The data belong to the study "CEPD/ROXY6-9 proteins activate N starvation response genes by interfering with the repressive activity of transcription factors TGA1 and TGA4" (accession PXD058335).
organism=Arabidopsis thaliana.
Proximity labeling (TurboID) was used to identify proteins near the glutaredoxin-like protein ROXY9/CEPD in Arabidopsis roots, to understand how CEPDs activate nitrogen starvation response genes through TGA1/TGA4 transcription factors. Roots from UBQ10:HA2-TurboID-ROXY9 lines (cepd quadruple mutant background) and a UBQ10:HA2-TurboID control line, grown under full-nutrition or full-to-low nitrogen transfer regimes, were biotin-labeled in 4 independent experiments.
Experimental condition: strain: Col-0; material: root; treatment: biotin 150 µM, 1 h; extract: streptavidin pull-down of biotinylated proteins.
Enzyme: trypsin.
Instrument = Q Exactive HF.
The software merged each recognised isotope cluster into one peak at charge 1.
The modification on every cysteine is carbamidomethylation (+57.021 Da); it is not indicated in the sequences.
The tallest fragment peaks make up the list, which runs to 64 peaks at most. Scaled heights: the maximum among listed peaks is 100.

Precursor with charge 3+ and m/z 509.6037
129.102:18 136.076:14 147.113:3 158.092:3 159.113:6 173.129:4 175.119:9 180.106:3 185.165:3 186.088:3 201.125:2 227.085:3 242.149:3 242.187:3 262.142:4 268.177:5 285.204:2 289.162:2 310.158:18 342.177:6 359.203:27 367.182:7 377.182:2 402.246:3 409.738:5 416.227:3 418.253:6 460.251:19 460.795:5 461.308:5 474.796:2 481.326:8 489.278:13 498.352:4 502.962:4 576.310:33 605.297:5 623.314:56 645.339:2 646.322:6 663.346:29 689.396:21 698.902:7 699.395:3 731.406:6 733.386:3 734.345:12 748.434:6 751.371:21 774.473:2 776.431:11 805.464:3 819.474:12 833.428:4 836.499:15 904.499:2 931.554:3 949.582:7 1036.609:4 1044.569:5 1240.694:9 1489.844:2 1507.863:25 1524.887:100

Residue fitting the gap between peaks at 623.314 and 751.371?
The gap amounts to 128.057; the matching residue is glutamine (Q) at residue mass 128.059.

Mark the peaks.
136.076 is Imm-Y; 158.092 is y1-17; 175.119 is y1; 180.106 is y3^2+; 242.187 is b2; 342.177 is y3-17; 359.203 is y3; 367.182 is y6-18^2+; 460.251 is y4; 623.314 is y5; 645.339 is b6-18; 646.322 is b6-17; 663.346 is b6; 734.345 is y6-17; 748.434 is a7; 751.371 is y6; 776.431 is b7

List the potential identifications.
LKGYSNIQYTPSR
Confidence: 98%
Could also be: none in contention

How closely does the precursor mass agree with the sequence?
The calculated m/z is 509.6036, so the error is +0.2 ppm.

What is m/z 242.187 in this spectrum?
The ion at m/z 242.187 is b2, corresponding to the first 2 residues (LK), charge 1+.

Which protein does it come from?
Acetyl-CoA carboxylase 1 (ACC1, Q38970), residues 1274 to 1286 (other genes whose proteins hold it: 7).